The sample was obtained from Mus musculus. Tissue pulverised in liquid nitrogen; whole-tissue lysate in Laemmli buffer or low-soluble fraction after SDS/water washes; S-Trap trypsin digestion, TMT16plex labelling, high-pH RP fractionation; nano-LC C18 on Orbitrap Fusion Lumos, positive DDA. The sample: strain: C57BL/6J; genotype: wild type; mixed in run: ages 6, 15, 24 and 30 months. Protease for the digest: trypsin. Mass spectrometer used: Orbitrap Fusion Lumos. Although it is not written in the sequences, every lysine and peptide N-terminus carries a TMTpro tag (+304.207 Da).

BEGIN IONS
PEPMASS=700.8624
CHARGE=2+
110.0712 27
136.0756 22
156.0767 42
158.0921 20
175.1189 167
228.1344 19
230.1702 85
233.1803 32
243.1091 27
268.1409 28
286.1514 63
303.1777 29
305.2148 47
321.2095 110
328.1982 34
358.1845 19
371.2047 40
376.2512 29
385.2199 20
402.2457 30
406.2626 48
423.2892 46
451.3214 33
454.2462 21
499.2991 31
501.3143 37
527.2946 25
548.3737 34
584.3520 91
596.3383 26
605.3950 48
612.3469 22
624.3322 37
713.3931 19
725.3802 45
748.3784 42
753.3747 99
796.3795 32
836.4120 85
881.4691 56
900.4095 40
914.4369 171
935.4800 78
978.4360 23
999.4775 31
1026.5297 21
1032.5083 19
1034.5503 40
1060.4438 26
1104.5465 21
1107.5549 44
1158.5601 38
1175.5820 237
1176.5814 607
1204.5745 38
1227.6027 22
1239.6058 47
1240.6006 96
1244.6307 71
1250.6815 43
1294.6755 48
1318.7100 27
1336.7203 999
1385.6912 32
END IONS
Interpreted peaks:
158.09 → y(1)-NH3+
175.12 → y(1)+
286.15 → y(2)-NH3+
303.18 → y(2)+
305.21 → tag ion
385.22 → y(3)-NH3+
402.25 → y(3)+
406.26 → b(1)+
501.31 → y(4)+
584.35 → y(5)-CH4SO+
596.34 → a(2)+
624.33 → b(2)+
713.39 → y(6)-CH4SO+
725.38 → a(3)+
753.37 → b(3)+
836.41 → b(4)-CH4SO+
900.41 → b(4)+
935.48 → b(5)-CH4SO+
978.44 → y(7)-NH3+
999.48 → b(5)+
1034.55 → b(6)-CH4SO+
Top hit: TW[Dioxidation]EM[Oxidation]VVQR, 90%
Formula: C54[13C]7H98N14[15N]2O19S | Calculated mass: 1399.7090 Da | Error: +0.9 ppm | Share of listed intensity explained: 23% | Neutral mass: 1399.710 Da | Stretches of unproven order: none